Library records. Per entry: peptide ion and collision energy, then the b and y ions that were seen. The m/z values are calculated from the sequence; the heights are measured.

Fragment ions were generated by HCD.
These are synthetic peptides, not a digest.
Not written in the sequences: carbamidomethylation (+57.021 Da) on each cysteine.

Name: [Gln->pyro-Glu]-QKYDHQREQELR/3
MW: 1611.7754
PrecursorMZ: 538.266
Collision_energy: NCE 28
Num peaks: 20
175.119 8 y1
240.134 27 b2
288.203 33 y2
403.198 11 b3
415.728 16 y6(2+)
417.246 2 y3
470.225 6 b7(2+)
479.757 35 y7(2+)
518.225 28 b4
534.747 4 b8(2+)
545.304 4 y4
548.286 100 y8(2+)
598.776 5 b9(2+)
605.800 50 y9(2+)
655.283 13 b5
663.297 34 b10(2+)
674.347 3 y5
687.331 73 y10(2+)
719.839 5 b11(2+)
783.342 3 b6

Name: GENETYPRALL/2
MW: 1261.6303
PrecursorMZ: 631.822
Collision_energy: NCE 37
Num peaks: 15
132.102 7 y1
187.071 25 b2
245.186 2 y2
301.114 10 b3
430.157 4 b4
472.324 8 y4
531.205 1 b5
569.377 100 y5
732.440 53 y6
833.488 71 y7
947.422 2 b8
962.531 18 y8
1018.459 2 b9
1076.573 15 y9
1131.543 1 b10

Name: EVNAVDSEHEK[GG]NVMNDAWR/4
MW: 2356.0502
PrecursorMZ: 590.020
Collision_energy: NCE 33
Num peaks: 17
175.119 15 y1
229.118 11 b2
343.161 4 b3
361.198 13 y2
432.235 41 y3
547.262 24 y4
661.305 100 y5
757.352 13 y11(2+)
792.346 60 y6
865.389 16 y13(2+)
891.414 12 y7
922.903 33 y14(2+)
972.437 25 y15(2+)
1005.457 13 y8
1007.955 8 y16(2+)
1247.595 8 y9
1376.638 5 y10

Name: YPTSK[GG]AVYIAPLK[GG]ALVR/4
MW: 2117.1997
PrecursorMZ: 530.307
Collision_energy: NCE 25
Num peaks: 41
175.119 6 y1
261.123 5 b2
274.187 12 y2
346.174 4 b5(2+)
350.727 13 y5(2+)
362.171 2 b3
365.573 1 y9(3+)
381.693 14 b6(2+)
387.271 15 y3
407.269 2 y6(2+)
419.927 7 y10(3+)
431.227 28 b7(2+)
449.203 2 b4
452.950 3 y11(3+)
455.795 100 y7(2+)
458.309 45 y4
491.314 62 y8(2+)
512.759 13 b8(2+)
547.856 24 y9(2+)
554.307 2 b13(3+)
557.342 1 y13(3+)
569.301 9 b9(2+)
604.819 11 b10(2+)
620.035 6 y15(3+)
629.388 47 y10(2+)
652.386 9 y16(3+)
653.346 4 b11(2+)
678.922 7 y11(2+)
691.341 5 b5
700.446 9 y5
709.888 2 b12(2+)
714.440 3 y12(2+)
762.378 15 b6
813.531 3 y6
861.446 14 b7
910.583 24 y7
981.620 11 y8
1024.510 5 b8
1094.704 1 y9
1137.594 2 b9
1208.631 3 b10

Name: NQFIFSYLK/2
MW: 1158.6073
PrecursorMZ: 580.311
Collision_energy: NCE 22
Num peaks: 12
147.113 6 y1
243.109 65 b2
260.197 3 y2
390.177 24 b3
423.260 3 y3
503.261 7 b4
510.292 11 y4
523.289 7 y8(2+)
650.330 2 b5
657.361 36 y5
770.445 37 y6
917.513 100 y7

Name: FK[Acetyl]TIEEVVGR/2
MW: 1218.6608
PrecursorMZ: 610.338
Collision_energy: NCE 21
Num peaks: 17
175.119 2 y1
232.140 17 y2
318.181 80 b2
331.209 10 y3
419.229 23 b3
430.277 6 y4
532.313 5 b4
536.803 11 y9(2+)
559.320 10 y5
661.356 4 b5
688.362 23 y6
790.398 3 b6
801.446 25 y7
889.467 4 b7
902.494 100 y8
988.535 5 b8
1072.600 1 y9

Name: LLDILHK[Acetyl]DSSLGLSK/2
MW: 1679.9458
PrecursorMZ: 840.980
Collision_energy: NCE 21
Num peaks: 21
147.113 13 y1
234.145 68 y2
342.202 21 b3
404.250 24 y4
455.286 52 b4
557.299 55 y10(2+)
568.370 26 b5
613.841 22 y11(2+)
670.383 65 y12(2+)
691.398 25 y7
705.429 20 b6
727.896 71 y13(2+)
767.927 18 b14(2+)
806.425 41 y8
875.535 26 b7
976.531 60 y9
990.562 51 b8
1113.590 100 y10
1226.674 71 y11
1277.710 23 b11
1447.816 54 b13